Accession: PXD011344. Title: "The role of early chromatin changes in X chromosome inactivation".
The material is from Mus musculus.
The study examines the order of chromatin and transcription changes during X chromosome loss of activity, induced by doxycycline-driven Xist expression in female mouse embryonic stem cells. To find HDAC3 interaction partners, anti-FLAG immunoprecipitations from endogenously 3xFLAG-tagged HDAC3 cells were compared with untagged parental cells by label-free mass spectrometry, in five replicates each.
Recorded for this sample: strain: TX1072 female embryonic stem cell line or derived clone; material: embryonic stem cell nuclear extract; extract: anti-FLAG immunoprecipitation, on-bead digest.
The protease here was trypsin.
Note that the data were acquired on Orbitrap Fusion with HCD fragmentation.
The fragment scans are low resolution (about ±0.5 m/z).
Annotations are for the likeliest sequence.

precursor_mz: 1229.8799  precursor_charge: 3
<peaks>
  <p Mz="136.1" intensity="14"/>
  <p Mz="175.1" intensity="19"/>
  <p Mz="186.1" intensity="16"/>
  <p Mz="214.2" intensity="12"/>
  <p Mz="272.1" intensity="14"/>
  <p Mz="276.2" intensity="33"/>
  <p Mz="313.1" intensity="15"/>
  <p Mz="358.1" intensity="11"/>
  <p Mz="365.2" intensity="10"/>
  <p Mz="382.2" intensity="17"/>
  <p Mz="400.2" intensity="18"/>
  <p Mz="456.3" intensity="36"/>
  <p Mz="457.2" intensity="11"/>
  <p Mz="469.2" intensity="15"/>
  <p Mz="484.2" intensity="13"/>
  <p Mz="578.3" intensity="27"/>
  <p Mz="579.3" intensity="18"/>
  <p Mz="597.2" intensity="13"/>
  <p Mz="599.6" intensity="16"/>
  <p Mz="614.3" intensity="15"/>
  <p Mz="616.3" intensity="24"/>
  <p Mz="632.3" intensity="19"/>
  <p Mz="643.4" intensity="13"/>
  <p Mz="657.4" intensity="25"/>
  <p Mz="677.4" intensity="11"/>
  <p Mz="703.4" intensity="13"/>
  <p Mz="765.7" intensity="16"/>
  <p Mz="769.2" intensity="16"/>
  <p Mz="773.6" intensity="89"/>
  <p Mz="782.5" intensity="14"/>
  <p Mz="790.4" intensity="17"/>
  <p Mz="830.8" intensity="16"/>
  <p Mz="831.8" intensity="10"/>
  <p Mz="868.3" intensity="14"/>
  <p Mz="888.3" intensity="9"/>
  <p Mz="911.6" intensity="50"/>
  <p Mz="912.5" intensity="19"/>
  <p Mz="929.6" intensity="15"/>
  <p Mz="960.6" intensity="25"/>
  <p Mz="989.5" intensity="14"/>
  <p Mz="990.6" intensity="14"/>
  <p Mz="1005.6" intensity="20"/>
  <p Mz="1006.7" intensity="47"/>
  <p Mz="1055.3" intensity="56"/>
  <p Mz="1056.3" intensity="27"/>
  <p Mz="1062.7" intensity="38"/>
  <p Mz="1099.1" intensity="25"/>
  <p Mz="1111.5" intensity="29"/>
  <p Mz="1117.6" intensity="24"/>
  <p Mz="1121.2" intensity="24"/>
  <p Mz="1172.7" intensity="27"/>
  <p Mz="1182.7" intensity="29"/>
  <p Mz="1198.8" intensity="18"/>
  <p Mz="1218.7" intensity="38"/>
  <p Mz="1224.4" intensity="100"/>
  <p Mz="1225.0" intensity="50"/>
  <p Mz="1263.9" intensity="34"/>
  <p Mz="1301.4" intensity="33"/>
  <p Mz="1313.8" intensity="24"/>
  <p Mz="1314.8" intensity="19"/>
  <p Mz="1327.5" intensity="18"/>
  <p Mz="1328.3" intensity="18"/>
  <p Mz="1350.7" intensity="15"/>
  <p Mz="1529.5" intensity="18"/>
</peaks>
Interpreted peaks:
175.1 y1+ +R
276.2 y2+ +T
616.3 y5+ +PQD
703.4 y6+ +S
790.4 y7+ +S
469.2 y8++ +F
1111.5 y10+ +SS
1182.7 y11+ +A
1529.5 y14+ +PSY
765.7 y14++
929.6 y18++
1006.7 y20++ +PG
1263.9 y25++
365.2 b3+ +YSN
782.5 b7-H2O+
484.2 a4+
1327.5 y26++ or y12-H2O+
136.1 imm Y
Peptide: YSNFSSNSFQSSRPSPGPSGSPSYASSFSSPQDTR (90%)
PTMs: none
Monoisotopic mass: 3686.6146 Da
Error: +0.9 ppm
Cleavages seen: 13 of 34
Order not shown by the fragments: Y1-N3, F4-Q10, S11-S15, P16-G17, P18-S21, P22-Y24, P31-D33